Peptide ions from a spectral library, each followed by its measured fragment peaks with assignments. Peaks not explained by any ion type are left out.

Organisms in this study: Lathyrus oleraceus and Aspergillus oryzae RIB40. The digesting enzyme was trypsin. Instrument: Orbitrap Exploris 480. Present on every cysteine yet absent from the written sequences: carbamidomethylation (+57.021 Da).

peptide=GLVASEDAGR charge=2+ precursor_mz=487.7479
m/z=143.118; y=77; label=a2 | m/z=171.113; y=48; label=b2 | m/z=175.119; y=16; label=y1 |
m/z=270.180; y=15; label=b3 | m/z=303.177; y=16; label=y3 | m/z=634.283; y=52; label=y6 |
m/z=705.316; y=100; label=y7 | m/z=804.391; y=27; label=y8
Certainty: 0.99